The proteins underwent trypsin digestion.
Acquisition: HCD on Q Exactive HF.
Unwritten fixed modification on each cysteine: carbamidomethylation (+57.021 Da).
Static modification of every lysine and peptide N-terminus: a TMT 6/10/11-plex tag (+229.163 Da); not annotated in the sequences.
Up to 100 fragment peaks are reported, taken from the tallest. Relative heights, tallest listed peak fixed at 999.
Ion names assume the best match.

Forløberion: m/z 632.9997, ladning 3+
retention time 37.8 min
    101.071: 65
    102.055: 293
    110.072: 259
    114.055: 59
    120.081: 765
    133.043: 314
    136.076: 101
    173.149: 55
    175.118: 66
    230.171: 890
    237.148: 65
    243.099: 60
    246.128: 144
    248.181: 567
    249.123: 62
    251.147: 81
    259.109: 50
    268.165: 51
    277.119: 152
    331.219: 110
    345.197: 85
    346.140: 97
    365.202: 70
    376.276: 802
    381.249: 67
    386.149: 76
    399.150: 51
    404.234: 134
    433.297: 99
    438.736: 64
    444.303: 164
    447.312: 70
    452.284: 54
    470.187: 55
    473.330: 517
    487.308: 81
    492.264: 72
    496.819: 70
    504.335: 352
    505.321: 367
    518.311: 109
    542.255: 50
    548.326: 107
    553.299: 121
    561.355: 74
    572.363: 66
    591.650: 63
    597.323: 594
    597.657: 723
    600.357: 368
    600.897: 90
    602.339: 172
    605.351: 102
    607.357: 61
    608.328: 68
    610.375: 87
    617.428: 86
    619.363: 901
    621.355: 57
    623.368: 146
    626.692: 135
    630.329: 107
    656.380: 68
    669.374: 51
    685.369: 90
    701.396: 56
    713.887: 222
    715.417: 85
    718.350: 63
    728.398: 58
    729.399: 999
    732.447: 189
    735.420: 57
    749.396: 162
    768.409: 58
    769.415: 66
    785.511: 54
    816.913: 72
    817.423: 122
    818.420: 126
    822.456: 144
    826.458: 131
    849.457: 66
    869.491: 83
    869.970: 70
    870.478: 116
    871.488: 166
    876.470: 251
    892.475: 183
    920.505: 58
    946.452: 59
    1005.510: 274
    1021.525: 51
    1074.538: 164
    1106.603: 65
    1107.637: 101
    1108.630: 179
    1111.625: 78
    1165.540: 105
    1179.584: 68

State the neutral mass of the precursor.
It comes to 1895.977 Da, via (m/z − 1.00728) × 3.

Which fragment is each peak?
729.399: b5
619.363: y3
230.171: tag ion
376.276: y1
120.081: F immonium
600.357: b4
505.321: y2
133.043: C(cam) immonium
102.055: E immonium
1005.510: b7
876.470: b6
732.447: y4
892.475: y5
602.339: y3-NH3
404.234: b2
1165.540: b8
715.417: y4-NH3
487.308: y2-H2O
572.363: a4
1021.525: y6

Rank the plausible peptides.
SSPVEFECINEK, probability 99%

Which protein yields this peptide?
Copine 3 (Cpne3, D3ZLA3), residues 337 to 348.

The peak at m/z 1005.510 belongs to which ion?
The ion b7 gives the peak at m/z 1005.510; it corresponds to the first 7 residues (SSPVEFE), charge 1+.